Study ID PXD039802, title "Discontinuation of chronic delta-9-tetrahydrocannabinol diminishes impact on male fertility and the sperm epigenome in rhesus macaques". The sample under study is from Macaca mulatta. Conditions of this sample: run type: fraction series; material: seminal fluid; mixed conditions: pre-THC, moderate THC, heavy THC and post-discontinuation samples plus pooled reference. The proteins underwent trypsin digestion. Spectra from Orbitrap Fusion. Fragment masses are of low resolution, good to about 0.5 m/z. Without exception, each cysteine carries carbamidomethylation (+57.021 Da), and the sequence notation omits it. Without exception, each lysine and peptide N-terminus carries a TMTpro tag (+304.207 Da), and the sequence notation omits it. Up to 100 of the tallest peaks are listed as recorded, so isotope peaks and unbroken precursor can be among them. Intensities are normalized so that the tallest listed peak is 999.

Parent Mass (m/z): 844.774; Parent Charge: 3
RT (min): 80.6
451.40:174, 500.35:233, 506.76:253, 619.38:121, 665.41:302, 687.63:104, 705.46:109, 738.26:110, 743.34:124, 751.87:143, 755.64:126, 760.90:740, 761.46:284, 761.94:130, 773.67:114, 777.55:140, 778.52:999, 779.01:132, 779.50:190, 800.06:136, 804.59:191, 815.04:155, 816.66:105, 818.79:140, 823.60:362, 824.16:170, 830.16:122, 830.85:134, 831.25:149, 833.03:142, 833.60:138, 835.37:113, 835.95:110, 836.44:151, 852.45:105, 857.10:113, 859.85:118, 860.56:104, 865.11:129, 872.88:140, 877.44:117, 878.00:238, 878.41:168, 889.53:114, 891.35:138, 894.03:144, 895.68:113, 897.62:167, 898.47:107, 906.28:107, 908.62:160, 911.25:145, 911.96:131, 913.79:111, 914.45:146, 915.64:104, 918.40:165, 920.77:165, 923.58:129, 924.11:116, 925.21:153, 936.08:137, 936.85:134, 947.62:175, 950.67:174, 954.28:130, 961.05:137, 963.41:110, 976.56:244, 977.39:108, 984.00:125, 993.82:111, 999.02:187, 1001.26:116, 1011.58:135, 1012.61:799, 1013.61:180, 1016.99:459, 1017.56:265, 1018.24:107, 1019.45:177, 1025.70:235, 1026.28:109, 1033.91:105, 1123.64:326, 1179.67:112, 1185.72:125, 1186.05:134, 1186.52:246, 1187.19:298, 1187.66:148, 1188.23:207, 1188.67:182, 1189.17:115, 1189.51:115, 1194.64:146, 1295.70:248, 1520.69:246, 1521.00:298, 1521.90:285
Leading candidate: TCVLPHPQTAFCNSDLVIR, very high
Molecular formula: C104[13C]7H179N29[15N]2O32S2
Theoretical neutral mass: 2531.2949 Da
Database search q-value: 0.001
Species: Macaca mulatta
Measured neutral mass: 2531.300 Da
Cleavage: one end was not made by the enzyme
Annotated peaks: 778.52 (b4); 1012.61 (b6); 760.90 (y13 2+); 1016.99 (b15 2+); 1123.64 (y9); 665.41 (b3); 1295.70 (y11); 976.56 (y8); 878.00 (y15 2+); 500.35 (y4); 1013.61 (b6 isotope); 1194.64 (y10); 779.01 (b11 2+); 984.00 (y17 2+); 619.38 (b8 2+); 1179.67 (b18 2+); 705.46 (b10 2+); 977.39 (y8 isotope)